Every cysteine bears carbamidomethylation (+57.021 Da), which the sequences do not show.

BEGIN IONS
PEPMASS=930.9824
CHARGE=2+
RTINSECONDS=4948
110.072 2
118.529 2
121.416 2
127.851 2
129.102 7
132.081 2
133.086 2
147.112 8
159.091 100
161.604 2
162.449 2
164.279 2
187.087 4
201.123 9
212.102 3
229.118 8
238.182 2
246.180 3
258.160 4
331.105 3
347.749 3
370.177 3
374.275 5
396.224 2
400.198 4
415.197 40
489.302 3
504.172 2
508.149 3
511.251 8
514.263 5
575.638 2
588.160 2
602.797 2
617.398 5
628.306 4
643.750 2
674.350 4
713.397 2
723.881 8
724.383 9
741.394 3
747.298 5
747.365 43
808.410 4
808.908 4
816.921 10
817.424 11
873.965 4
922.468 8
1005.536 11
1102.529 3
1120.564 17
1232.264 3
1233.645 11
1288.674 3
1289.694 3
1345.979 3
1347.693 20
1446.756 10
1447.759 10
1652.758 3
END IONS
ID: DLWVNIDQMEKDKVK
How sure: almost certain, 99%
Modified residues: none
Mass error: +2.7 ppm
Explained intensity: 72%
Bond coverage: 11 of 14
Stretches of unproven order: D1-L2, Q8-E10
Identified fragments: y1-H2O 129.102; y1 147.112; imm. W 159.091; a2 201.123; b2 229.118; y2 246.180; y3 374.275; int(WVN) 400.198; b3 415.197; y4 489.302; int(DQME) 504.172; b4 514.263; y5 617.398; b5 628.306; y11++ 674.350; a6 713.397; y12++ 723.881; y12++ iso1 724.383; b6 741.394; y13-NH3++ 808.410; y13-NH3++ iso1 808.908; y13++ 816.921; y13++ iso1 817.424; parent-NH3++ 922.468; y8 1005.536; y9 1120.564; y10 1233.645; y11 1347.693; y12 1446.756; y12 iso1 1447.759

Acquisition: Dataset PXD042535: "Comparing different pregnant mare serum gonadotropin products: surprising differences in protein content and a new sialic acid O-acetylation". Sample: Equus caballus. The study compares the protein composition and the site-specific N-glycosylation of four commercial pregnant mare serum gonadotropin (equine chorionic gonadotropin) products by proteomics. Each product is one run, analysed for protein identification and glycopeptides. Proteins were cut into peptides with trypsin. Data were collected on Q Exactive.